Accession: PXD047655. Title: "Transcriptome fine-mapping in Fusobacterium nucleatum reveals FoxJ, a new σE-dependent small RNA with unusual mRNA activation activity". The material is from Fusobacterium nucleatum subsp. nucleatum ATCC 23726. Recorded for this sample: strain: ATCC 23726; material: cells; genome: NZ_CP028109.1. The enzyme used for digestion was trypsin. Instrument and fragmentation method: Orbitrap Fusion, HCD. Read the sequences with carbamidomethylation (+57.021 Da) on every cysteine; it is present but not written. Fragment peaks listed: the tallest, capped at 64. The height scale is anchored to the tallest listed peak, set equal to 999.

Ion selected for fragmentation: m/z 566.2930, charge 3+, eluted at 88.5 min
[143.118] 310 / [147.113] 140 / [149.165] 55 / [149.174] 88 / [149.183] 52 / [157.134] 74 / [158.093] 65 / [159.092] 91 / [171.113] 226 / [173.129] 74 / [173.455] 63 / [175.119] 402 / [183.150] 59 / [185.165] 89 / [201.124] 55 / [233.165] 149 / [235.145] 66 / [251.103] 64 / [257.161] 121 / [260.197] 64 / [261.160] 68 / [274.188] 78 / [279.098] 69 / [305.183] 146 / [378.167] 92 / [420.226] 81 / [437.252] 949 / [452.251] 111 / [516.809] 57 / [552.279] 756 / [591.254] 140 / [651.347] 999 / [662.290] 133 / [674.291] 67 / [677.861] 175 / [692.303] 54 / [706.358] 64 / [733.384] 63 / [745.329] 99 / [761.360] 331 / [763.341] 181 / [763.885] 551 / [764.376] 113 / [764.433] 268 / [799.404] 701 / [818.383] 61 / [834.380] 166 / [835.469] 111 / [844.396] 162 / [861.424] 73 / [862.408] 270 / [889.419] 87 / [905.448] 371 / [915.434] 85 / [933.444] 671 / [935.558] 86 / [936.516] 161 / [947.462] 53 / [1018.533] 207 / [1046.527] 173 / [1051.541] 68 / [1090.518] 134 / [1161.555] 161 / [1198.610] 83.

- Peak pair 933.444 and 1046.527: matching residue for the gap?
  Peak-to-peak difference 113.083; matches leucine or isoleucine (L/I), residue mass 113.084.

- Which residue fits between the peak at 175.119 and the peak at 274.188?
  The step is 99.069; valine (V) has residue mass 99.068 and matches it.

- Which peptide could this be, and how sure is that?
  - VAGDRFDTAIVDYVR 99%

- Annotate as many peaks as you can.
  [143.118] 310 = a2 / [147.113] 140 = n/a / [149.165] 55 = n/a / [149.174] 88 = n/a / [149.183] 52 = n/a / [157.134] 74 = n/a / [158.093] 65 = y1-NH3 / [159.092] 91 = n/a / [171.113] 226 = b2 / [173.129] 74 = n/a / [173.455] 63 = n/a / [175.119] 402 = y1 / [183.150] 59 = n/a / [185.165] 89 = n/a / [201.124] 55 = n/a / [233.165] 149 = n/a / [235.145] 66 = n/a / [251.103] 64 = int DY-CO / [257.161] 121 = y2-NH3 / [260.197] 64 = n/a / [261.160] 68 = n/a / [274.188] 78 = y2 / [279.098] 69 = int DY / [305.183] 146 = n/a / [378.167] 92 = int VDY / [420.226] 81 = y3-NH3 / [437.252] 949 = y3 / [452.251] 111 = n/a / [516.809] 57 = n/a / [552.279] 756 = y4 / [591.254] 140 = n/a / [651.347] 999 = y5 / [662.290] 133 = n/a / [674.291] 67 = n/a / [677.861] 175 = y11^2 / [692.303] 54 = n/a / [706.358] 64 = n/a / [733.384] 63 = n/a / [745.329] 99 = n/a / [761.360] 331 = b7 / [763.341] 181 = n/a / [763.885] 551 = y13^2 / [764.376] 113 = n/a / [764.433] 268 = y6 / [799.404] 701 = y14^2 / [818.383] 61 = n/a / [834.380] 166 = n/a / [835.469] 111 = y7 / [844.396] 162 = b8-H2O / [861.424] 73 = n/a / [862.408] 270 = b8 / [889.419] 87 = n/a / [905.448] 371 = a9 / [915.434] 85 = b9-H2O / [933.444] 671 = b9 / [935.558] 86 = n/a / [936.516] 161 = y8 / [947.462] 53 = n/a / [1018.533] 207 = a10 / [1046.527] 173 = b10 / [1051.541] 68 = y9 / [1090.518] 134 = n/a / [1161.555] 161 = n/a / [1198.610] 83 = y10.

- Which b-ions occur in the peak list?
  b2, b7, b8, b9 and b10.

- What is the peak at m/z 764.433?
  The annotation at m/z 764.433 is y6, which stands for the last 6 residues (IVDYVR), charge 1+.